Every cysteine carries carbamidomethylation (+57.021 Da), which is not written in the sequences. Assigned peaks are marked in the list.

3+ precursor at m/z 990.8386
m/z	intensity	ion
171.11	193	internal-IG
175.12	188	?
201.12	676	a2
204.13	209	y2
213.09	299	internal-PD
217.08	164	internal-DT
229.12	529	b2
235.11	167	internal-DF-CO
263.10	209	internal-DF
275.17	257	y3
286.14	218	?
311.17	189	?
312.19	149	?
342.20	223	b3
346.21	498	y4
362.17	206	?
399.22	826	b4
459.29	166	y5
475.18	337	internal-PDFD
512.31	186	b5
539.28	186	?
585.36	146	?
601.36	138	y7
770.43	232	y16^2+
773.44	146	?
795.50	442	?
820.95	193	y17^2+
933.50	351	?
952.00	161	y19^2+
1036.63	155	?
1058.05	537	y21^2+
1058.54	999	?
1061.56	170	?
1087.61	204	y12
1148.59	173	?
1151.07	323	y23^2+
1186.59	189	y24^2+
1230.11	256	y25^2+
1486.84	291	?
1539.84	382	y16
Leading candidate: DIIGLSAGEPDFDTPQNIKDAATAAIAAGK (prob. 0.99)
Modifications: none | Calculated monoisotopic mass: 2969.4982 Da | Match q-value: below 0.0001 | Species: Ruegeria pomeroyi | Precursor neutral mass: 2969.494 Da

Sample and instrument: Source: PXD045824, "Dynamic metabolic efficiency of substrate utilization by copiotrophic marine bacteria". Organisms in this study: Alteromonas macleodii and Ruegeria pomeroyi DSS-3. Proteolysis was carried out with trypsin. These spectra were measured on Orbitrap Fusion.